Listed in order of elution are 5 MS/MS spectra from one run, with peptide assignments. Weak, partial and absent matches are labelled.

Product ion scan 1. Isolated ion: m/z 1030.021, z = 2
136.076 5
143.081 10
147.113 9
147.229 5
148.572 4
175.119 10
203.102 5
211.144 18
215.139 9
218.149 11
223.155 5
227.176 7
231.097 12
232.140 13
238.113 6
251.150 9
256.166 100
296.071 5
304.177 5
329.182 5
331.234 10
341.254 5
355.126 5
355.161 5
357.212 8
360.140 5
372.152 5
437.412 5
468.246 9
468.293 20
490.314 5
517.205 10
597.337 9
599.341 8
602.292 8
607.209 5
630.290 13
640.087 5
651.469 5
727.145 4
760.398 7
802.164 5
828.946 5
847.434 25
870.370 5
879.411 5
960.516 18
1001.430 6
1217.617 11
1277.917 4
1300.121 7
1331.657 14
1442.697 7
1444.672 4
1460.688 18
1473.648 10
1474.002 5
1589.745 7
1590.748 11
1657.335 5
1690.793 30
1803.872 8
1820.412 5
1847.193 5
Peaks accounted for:
  147.113 y1 +K
  218.149 y2 +A
  331.234 y3 +I
  468.293 y4 +H
  597.337 y5 +E
  760.398 y6 +Y
  847.434 y7 +S
  960.516 y8 +L
  1217.617 y10 +Q(deam)Q
  1331.657 y11 +N
  1589.745 y13 +EE
  1690.793 y14 +T
  1803.872 y15 +I
  143.081 b2 +AA
  256.166 b3 +L
  599.341 b6 +ITE
  1442.697 y12-H2O
  203.102 internal TE-CO
  215.139 internal IT
  223.155 internal HI-CO
  227.176 internal LI
  231.097 internal TE
  251.150 internal HI
  329.182 internal QLS
  360.140 internal TEE
  372.152 internal NQ(deam)Q
  517.205 internal SYEH
  136.076 imm Y
  1590.748 y13 M+1
Call: AALITEENQ(deam)QLSYEHIAK
Chance of being right: 50%
Other contenders: AALITEENQQ(deam)LSYEHIAK 45%
Protein's organism: Homo sapiens
Observed mass: 2058.027 Da

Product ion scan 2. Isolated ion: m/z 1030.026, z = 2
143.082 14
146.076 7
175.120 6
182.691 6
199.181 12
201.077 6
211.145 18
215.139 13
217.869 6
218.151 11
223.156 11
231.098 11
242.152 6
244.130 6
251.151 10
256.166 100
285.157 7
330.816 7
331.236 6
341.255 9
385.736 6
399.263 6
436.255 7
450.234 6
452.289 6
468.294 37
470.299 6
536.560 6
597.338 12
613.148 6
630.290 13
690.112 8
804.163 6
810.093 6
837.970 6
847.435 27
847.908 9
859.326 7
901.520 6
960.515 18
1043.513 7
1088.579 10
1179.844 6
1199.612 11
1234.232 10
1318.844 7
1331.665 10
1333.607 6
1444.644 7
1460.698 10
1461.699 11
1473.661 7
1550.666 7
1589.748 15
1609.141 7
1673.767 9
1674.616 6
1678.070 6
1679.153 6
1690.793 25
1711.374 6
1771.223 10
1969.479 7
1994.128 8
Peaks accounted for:
  218.151 y2 +AK
  331.236 y3 +I
  468.294 y4 +H
  597.338 y5 +E
  847.435 y7 +SY
  960.515 y8 +L
  1088.579 y9 +Q
  1331.665 y11 +N(deam)Q
  1460.698 y12 +E
  1589.748 y13 +E
  1690.793 y14 +T
  143.082 b2 +AA
  256.166 b3 +L
  470.299 b5 +IT
  1199.612 y10-NH3
  1673.767 y14-NH3
  452.289 b5-H2O
  215.139 internal IT
  223.156 internal HI-CO
  231.098 internal TE
  242.152 internal QL
  251.151 internal HI
  399.263 internal ALIT
  1461.699 y12 M+1
Call: AALITEEN(deam)QQLSYEHIAK
Chance of being right: 70%
Other contenders: AALITEENQ(deam)QLSYEHIAK 25%
Protein's organism: Homo sapiens
Observed mass: 2058.037 Da

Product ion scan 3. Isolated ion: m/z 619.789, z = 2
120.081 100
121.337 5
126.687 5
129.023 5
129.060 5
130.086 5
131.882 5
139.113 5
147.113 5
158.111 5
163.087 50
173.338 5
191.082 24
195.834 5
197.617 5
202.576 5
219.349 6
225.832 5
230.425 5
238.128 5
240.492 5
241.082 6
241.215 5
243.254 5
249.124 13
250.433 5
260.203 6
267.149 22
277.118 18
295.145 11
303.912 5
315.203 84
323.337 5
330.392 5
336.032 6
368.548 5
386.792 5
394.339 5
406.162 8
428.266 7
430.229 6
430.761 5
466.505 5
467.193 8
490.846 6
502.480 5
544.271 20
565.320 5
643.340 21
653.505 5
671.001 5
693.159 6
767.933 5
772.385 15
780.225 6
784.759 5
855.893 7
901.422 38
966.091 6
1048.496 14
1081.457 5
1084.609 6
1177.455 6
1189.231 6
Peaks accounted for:
  147.113 y1 +K
  315.203 y3 +PA
  430.229 y4 +D
  544.271 y5 +N
  643.340 y6 +V
  772.385 y7 +E
  901.422 y8 +E
  1048.496 y9 +F
  191.082 b1 +(carb)-F
  467.193 b3 +FE
  130.086 y1-NH3
  163.087 a1
  249.124 internal FE-CO
  277.118 internal FE
  406.162 internal FEE
  120.081 imm F
Call: (carb)-FFEEVNDPAK
Chance of being right: 99%
Mods: carbamylation on the N-terminus
Intensity explained: 61%
Protein's organism: Homo sapiens
Observed mass: 1237.563 Da
Stretches of unproven order: P8-A9

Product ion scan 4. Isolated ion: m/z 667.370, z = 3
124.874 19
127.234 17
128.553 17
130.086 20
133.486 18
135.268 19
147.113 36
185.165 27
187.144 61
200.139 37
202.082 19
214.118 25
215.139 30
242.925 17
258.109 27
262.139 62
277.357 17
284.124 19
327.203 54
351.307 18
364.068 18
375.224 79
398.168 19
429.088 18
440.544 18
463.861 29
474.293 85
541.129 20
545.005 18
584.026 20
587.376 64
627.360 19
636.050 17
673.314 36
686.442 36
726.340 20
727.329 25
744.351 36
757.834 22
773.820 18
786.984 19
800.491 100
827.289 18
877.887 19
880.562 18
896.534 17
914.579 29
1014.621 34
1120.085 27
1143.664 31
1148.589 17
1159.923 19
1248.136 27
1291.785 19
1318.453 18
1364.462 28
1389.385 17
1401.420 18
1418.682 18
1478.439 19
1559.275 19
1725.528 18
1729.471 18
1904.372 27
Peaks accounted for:
  147.113 y1 +K
  262.139 y2 +D
  375.224 y3 +L
  474.293 y4 +V
  587.376 y5 +I
  686.442 y6 +V
  800.491 y7 +N
  1014.621 y9 +TL
  1143.664 y10 +E
  215.139 b2 +LT
  673.314 b7
  744.351 b8 +A
  130.086 y1-NH3
  896.534 y8-NH3
  726.340 b8-H2O
  727.329 b8-NH3
  187.144 a2
  202.082 internal NS
  214.118 internal NV
  258.109 internal AGE
  327.203 internal LNV
Call: LTNSAGEAIETLNVIVLDK
Chance of being right: 99%
Mods: none
Intensity explained: 51%
Protein's organism: Homo sapiens
Observed mass: 1999.088 Da
Stretches of unproven order: L1-T2, N3-E7, T11-L12

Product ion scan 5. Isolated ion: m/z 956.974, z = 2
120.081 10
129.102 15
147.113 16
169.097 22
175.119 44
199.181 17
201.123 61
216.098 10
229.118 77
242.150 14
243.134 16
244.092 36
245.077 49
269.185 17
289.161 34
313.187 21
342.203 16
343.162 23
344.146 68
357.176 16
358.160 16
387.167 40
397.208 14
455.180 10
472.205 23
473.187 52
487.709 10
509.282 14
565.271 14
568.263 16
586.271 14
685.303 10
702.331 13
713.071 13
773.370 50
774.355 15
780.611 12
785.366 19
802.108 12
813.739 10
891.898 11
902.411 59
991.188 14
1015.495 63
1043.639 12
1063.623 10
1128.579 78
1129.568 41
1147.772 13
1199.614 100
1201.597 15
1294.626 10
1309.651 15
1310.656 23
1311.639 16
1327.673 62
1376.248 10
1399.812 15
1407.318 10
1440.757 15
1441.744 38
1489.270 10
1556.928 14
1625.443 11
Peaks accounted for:
  175.119 y1 +R
  289.161 y2 +N
  565.271 y4 +FE
  702.331 y5 +H
  773.370 y6 +A
  902.411 y7 +E
  1015.495 y8 +I
  1128.579 y9 +L
  1199.614 y10 +A
  1327.673 y11 +Q
  1440.757 y12 +L
  229.118 b2 +DL
  344.146 b3 +N(deam)
  473.187 b4 +E
  586.271 b5 +L
  785.366 b7 +QA
  685.303 y5-NH3
  1310.656 y11-NH3
  455.180 b4-H2O
  568.263 b5-H2O
  201.123 a2
  216.098 internal EN-CO
  242.150 internal LQ
  243.134 internal EL
  244.092 internal EN
  245.077 internal N(deam)E
  313.187 internal LQA
  358.160 internal LN(deam)E
  120.081 imm F
Call: DLN(deam)ELQALIEAHFENR
Chance of being right: 99%
Mods: deamidation on N3
Intensity explained: 65%
Protein's organism: Homo sapiens
Observed mass: 1911.933 Da
Stretches of unproven order: D1-L2, F13-E14

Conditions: The analysed material came from Homo sapiens. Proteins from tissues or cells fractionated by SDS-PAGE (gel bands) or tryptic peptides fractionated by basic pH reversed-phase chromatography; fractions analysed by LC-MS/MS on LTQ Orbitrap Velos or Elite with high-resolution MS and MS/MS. The sample: clinical group: histologically normal; time: adult; material: heart; extract: basic reversed-phase peptide fractionation; method: basic reversed-phase fractionation, LTQ Orbitrap Elite; fraction: 17. Proteolysis: trypsin. Ions fragmented via HCD.